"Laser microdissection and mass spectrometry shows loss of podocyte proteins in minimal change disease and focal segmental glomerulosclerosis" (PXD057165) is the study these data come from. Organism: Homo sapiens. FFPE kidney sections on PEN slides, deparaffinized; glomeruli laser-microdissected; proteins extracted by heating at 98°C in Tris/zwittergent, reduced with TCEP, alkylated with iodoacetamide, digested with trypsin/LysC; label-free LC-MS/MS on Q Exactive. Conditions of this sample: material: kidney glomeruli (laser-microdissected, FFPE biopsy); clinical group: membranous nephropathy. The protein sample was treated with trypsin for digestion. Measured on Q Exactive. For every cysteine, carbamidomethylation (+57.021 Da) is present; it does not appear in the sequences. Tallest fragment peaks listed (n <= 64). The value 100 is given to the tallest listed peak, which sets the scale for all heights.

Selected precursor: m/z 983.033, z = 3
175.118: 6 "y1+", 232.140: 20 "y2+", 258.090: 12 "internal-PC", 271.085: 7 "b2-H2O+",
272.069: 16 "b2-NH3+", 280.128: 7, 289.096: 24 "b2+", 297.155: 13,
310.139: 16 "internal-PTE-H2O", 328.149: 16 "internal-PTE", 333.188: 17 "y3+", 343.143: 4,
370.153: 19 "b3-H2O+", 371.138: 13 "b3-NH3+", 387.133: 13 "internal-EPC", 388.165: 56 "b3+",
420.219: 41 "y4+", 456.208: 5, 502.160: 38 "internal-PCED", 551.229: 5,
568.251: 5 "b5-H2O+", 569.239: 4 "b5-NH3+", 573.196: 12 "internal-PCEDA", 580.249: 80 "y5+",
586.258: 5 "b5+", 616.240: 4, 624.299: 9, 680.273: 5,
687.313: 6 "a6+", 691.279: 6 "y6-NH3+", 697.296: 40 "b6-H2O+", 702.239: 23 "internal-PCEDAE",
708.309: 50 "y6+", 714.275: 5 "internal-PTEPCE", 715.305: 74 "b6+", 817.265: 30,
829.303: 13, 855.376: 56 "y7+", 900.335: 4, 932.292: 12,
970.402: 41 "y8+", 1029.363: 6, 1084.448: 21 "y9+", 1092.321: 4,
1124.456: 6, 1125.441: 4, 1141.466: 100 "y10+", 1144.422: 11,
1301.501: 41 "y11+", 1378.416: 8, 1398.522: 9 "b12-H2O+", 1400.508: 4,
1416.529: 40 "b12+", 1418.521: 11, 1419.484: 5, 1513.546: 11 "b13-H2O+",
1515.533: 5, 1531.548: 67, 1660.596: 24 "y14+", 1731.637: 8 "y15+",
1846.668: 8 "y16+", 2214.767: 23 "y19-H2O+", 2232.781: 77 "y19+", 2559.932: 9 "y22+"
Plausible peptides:
  QCVPTEPCEDAEDDCGNDFQCSTGR (confidence 99%)
Mods: only the fixed ones
Calculated monoisotopic mass: 2946.0797 Da
Share of listed intensity explained: 82%
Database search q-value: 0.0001